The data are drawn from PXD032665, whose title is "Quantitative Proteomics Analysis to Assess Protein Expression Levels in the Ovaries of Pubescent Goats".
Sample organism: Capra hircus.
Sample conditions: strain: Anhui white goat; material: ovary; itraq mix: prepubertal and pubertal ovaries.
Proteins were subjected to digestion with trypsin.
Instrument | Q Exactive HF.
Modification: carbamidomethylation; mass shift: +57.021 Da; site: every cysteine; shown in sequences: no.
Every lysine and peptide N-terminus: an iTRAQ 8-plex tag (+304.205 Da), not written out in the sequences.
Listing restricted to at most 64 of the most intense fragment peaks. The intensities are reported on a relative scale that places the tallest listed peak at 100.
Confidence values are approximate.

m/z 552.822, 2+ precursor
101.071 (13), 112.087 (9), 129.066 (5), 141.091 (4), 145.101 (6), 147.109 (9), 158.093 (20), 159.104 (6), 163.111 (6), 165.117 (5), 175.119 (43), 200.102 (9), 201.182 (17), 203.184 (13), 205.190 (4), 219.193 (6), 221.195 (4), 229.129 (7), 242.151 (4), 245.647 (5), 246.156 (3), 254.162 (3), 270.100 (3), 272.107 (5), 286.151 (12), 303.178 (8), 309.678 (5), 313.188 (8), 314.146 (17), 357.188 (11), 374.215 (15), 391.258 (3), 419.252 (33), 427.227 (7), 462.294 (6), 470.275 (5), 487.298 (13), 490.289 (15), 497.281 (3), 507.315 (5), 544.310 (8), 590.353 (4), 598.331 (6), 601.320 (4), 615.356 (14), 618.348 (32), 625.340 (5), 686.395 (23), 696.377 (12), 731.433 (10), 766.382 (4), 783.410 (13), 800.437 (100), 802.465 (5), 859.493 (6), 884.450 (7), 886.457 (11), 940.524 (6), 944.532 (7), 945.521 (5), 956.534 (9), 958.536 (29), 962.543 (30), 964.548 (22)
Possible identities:
#1 NAQLAGAR (prob. 99%)
Formula: C39[13C]7H81N16[15N]O14
Theoretical neutral mass: 1103.6354 Da
Share of listed intensity explained: 48%
Cleavages seen: 7 of 7
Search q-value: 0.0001
Peak labels:
mz,ion
101.071,imm Q
112.087,imm R-NH3
129.066,int(AG)
158.093,y1-NH3
175.119,y1
200.102,int(AQ)
229.129,y2-NH3
242.151,int(QL)
246.156,y2
286.151,y3-NH3
303.178,y3
313.188,int(AQL)
357.188,y4-NH3
374.215,y4
391.258,a1
419.252,b1
462.294,a2
470.275,y5-NH3
487.298,y5
490.289,b2
544.310,precursor-NH3^2+
590.353,a3
598.331,y6-NH3
601.320,b3-NH3
615.356,y6
618.348,b3
686.395,y7
731.433,b4
802.465,b5
859.493,b6